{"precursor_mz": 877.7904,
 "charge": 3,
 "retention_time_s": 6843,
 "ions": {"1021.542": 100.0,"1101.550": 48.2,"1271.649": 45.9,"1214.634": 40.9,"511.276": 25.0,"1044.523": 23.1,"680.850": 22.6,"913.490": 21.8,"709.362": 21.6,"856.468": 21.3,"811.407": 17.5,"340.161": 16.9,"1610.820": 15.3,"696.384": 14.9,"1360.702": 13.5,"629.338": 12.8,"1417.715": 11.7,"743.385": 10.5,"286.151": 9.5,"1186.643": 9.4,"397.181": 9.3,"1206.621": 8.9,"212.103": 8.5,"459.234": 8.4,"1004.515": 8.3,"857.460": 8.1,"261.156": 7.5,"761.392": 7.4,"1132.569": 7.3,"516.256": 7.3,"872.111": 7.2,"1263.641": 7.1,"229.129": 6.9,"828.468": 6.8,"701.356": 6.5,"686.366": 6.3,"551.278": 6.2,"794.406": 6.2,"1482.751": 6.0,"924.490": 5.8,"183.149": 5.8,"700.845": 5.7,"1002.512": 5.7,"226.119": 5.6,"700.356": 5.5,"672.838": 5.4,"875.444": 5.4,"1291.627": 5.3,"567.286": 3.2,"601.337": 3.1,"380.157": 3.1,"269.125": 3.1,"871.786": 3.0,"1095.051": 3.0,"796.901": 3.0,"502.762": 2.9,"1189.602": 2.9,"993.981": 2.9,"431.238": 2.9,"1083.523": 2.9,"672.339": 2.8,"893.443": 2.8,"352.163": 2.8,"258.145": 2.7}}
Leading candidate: (pyro)-QLPHGLGGIGMGLGPGGQPIDANHLNK (confidence 0.99)
PTMs: cyclisation to pyroglutamate on the N-terminus | Formula: C115H183N35O34S | Theoretical neutral mass: 2630.3387 Da | Share of listed intensity explained: 86% | From protein: Heterogeneous nuclear ribonucleoprotein M (HNRNPM, P52272) | Location: 296-322 | Taxon: Homo sapiens | Precursor neutral mass: 2630.349 Da | Order taken from the database: Q1-H4, A22-L25, N26-K27
Annotation:
mz,ion
1021.542,y9
1101.550,b12
1271.649,b14
1214.634,b13
511.276,y9^2
1044.523,b11
680.850,y13^2
913.490,b10
709.362,y14^2
856.468,b9
811.407,y7
340.161,int. PGGQ
1610.820,b18
696.384,y6
1360.702,y13
629.338,b6
1417.715,y14
743.385,b8
1186.643,a13
1206.621,y11
212.103,int. GPG
459.234,b4
1004.515,y9-NH3
261.156,y2
1132.569,y10-NH3
516.256,b5
872.111,p-NH3^3
1263.641,y12
828.468,a9
686.366,b7
551.278,b12^2
794.406,y16^2
1482.751,b17
924.490,y8
700.845,y14-NH3^2
226.119,int. QP
700.356,y14-H2O^2
269.125,int. GPGG
871.786,p-H2O^3
796.901,b18-H2O^2
502.762,y9-NH3^2
1189.602,y11-NH3
431.238,a4
672.339,y13-NH3^2

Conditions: Sample organism: Homo sapiens. Experimental condition: run type: fraction series; material: cell lysate tryptic digest; method: 2D SCX-RP UHPLC-MS/MS, long gradients; fraction: SCX 500 mM salt step. The fragmentation method was HCD.